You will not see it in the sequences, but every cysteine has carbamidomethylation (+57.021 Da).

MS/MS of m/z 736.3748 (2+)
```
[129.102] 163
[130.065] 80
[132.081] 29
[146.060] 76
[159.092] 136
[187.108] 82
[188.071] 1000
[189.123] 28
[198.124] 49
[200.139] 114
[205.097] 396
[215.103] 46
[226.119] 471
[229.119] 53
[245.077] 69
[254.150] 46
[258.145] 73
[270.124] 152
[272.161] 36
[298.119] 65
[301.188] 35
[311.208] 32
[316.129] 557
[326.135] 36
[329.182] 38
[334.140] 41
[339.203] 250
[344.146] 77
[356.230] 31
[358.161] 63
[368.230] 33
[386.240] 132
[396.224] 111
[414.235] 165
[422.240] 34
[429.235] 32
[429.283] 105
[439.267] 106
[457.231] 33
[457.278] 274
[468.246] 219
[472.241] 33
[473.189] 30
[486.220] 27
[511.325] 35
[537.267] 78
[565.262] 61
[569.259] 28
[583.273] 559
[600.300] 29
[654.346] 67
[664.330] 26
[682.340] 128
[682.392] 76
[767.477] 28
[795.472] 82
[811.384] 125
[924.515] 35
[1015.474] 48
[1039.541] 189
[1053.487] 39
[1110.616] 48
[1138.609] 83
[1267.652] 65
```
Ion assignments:
y1: 205.097
y2: 334.140
y8: 1015.474
b2: 200.139
b3: 301.188
b5: 457.278
b7: 682.392
b8: 795.472
b9: 924.515
b10: 1039.541
b11: 1138.609
b12: 1267.652
y2-H2O: 316.129
b5-H2O: 439.267
a5: 429.283
a8: 767.477
a11: 1110.616
internal-GVP: 254.150
internal-TGV: 258.145
internal-EDV-H2O: 326.135
internal-PQI: 339.203
internal-EDV: 344.146
internal-IED: 358.161
internal-KTGV: 386.240
internal-IEDV: 457.231
internal-PQIE: 468.246
internal-EDVE: 473.189
internal-QIED: 486.220
internal-PQIED: 583.273
internal-PQIEDV: 682.340
Imm-W: 159.092
Possible identities:
- AKTGVPQIEDVEW, almost certain
Modifications: none
Share of listed intensity explained: 55%
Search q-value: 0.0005
Protein: Gut esterase 1 (ges-1, Q04457)
Taxon: Caenorhabditis elegans
Neutral mass: 1470.735 Da
Order not fixed by the main ion series: A1-K2, G4-V5, P6-Q7

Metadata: Organism of origin: Caenorhabditis elegans. The sample: strain: syp-4::ha(ie29); gfp::cosa-1(meIs8); genotype: HA-tagged SYP-4, GFP-tagged COSA-1; material: meiotic nuclei from germline; time: young adult (48 hours after L1); medium: peptone-enriched nematode growth medium with E. coli OP50; treatment: bait: anti-HA antibody (SYP-4::HA); extract: anti-HA immunoprecipitation, in-gel digestion. Cleaved with chymotrypsin.